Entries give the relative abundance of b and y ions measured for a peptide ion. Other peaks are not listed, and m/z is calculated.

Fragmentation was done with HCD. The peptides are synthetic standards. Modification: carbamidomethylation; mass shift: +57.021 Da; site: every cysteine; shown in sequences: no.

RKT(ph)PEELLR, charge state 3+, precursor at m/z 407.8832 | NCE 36
143.105 20 b2²⁺
175.119 519 y1
233.612 60 b3²⁺
282.139 20 b4²⁺
285.203 999 b2
288.203 250 y2
378.716 90 y6²⁺
401.287 460 y3
411.181 10 b6²⁺
469.223 40 y7²⁺
530.330 699 y4
659.372 490 y5
756.425 250 y6

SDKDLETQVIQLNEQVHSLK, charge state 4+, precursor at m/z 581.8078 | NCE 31
147.113 338 y1
203.066 175 b2
260.197 122 y2
331.161 81 b3
344.661 108 b6²⁺
347.229 419 y3
395.185 257 b7²⁺
420.732 40 y7²⁺
436.914 135 y11³⁺
446.188 257 b4
459.214 243 b8²⁺
477.754 310 y8²⁺
484.288 540 y4
508.748 95 b9²⁺
534.296 500 y9²⁺
559.272 364 b5
583.356 297 y5
589.320 756 y15³⁺
598.325 742 y10²⁺
654.867 999 y11²⁺
688.315 823 b6
704.401 635 y12²⁺
711.415 270 y6
768.431 149 y13²⁺
789.362 162 b7
807.404 27 b14²⁺
818.954 54 y14²⁺
840.457 283 y7
917.421 540 b8
954.500 621 y8
1016.490 230 b9
1067.584 688 y9
1195.643 243 y10
1308.727 54 y11

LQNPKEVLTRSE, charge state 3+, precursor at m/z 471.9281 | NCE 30
148.060 21 y1
235.092 31 y2
242.150 515 b2
291.174 21 b5²⁺
303.166 62 y5²⁺
355.695 51 b6²⁺
356.193 134 b3
391.194 103 y3
405.229 31 b7²⁺
453.246 21 b4
481.269 350 y8²⁺
492.241 855 y4
512.295 10 b9²⁺
529.796 721 y9²⁺
586.817 999 y10²⁺
605.325 824 y5
650.846 494 y11²⁺
704.394 381 y6
710.383 165 b6
809.452 124 b7
833.436 463 y7
961.531 51 y8
1058.584 103 y9

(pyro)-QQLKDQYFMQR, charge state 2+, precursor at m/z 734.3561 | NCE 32
175.119 220 y1
240.098 200 b2
303.178 140 y2
353.182 90 b3
434.218 210 y3
481.277 30 b4
558.269 330 y8²⁺
581.286 310 y4
596.304 190 b5
614.811 100 y9²⁺
724.362 80 b6
744.350 340 y5
872.408 470 y6
887.426 30 b7
987.435 999 y7
1115.530 250 y8
1228.614 40 y9

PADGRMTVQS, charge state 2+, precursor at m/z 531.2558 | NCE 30
106.050 110 y1
169.097 380 b2
234.108 330 y2
284.124 130 b3
314.647 20 b6²⁺
333.177 30 y3
365.171 290 b7²⁺
414.705 340 b8²⁺
447.211 20 y8²⁺
478.735 999 b9²⁺
497.247 60 b5
628.287 50 b6
721.366 10 y6
729.335 260 b7
778.388 160 y7
828.403 849 b8
893.415 559 y8
956.462 90 b9
964.452 470 y9

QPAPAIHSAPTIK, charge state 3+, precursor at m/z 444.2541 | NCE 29
147.113 340 y1
226.119 10 b2
229.652 20 y4²⁺
260.197 90 y2
377.216 320 y7²⁺
433.758 120 y8²⁺
458.297 200 y4
469.277 200 y9²⁺
517.803 999 y10²⁺
529.334 110 y5
553.322 440 y11²⁺
616.366 460 y6
753.425 250 y7
866.509 60 y8
937.547 60 y9

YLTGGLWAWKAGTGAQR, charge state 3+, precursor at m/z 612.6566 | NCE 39
175.119 220 y1
277.155 190 b2
303.178 30 y2
374.215 20 y3
378.202 20 b3
394.722 80 y8²⁺
431.236 90 y4
487.762 60 y9²⁺
532.284 80 y5
589.305 440 y6
616.320 120 y11²⁺
660.342 999 y7
672.862 10 y12²⁺
701.373 40 y13²⁺
729.884 60 y14²⁺
780.408 150 y15²⁺
788.437 719 y8
974.517 669 y9
1045.554 539 y10
1231.633 210 y11
1344.717 20 y12

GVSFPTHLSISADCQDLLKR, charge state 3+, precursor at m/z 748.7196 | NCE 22
927.481 999 y16²⁺
1044.531 400 y18²⁺

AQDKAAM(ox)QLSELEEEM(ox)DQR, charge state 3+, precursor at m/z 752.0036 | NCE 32
175.119 272 y1
200.103 375 b2
303.178 988 y2
315.130 125 b3
366.671 136 b7²⁺
418.204 204 y3
430.700 477 b8²⁺
487.242 250 b9²⁺
514.262 114 b5
530.758 272 b10²⁺
533.229 125 y8²⁺
565.240 329 y4
585.299 216 b6
595.280 114 b11²⁺
651.822 34 b12²⁺
694.282 397 y5
716.343 45 b13²⁺
732.334 363 b7
823.325 818 y6
860.393 568 b8
952.368 999 y7
973.477 182 b9
1065.452 443 y8
1189.552 250 b11
1194.494 170 y9
1281.526 511 y10